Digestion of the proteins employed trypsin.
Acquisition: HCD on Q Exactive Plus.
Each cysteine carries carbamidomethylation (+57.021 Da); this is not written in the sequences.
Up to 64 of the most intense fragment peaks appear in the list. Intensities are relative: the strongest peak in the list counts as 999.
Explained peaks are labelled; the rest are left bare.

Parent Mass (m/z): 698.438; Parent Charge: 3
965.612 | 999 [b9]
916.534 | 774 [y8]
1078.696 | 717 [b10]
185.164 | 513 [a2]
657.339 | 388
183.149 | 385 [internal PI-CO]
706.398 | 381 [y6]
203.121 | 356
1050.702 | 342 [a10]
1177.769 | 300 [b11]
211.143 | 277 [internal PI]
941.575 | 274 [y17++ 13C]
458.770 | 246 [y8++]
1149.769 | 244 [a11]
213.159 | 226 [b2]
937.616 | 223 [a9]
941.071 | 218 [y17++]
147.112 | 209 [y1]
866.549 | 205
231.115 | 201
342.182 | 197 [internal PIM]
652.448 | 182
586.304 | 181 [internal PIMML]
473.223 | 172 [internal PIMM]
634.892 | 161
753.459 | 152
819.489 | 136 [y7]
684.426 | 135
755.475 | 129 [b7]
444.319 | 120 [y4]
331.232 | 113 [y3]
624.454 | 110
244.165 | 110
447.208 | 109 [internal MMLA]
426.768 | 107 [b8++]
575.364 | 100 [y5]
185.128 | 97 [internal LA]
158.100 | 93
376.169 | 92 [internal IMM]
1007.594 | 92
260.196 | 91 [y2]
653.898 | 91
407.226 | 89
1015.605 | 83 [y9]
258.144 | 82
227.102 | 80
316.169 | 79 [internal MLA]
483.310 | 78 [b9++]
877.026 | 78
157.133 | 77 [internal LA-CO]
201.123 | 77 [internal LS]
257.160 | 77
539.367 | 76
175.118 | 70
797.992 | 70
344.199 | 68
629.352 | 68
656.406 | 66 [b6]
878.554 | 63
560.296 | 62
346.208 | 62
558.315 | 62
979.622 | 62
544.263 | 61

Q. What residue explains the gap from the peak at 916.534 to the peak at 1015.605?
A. The gap equals 99.071 and corresponds to valine (V), which has a residue mass of 99.068.

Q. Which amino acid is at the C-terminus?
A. Lysine, symbol K.

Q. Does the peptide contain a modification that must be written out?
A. The answer is no.

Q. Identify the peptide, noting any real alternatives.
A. VLSSIRVPIIVPIMMLAIK 99%

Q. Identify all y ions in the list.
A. y1, y2, y3, y4, y5, y6, y7, y8, y9 and y17.

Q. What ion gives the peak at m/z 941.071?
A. m/z 941.071 is y17++: the last 17 residues (SSIRVPIIVPIMMLAIK), charge 2+.

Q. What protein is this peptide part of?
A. AP-3 complex subunit beta-2 (Ap3b2, Q9JME5), residues 133 to 151.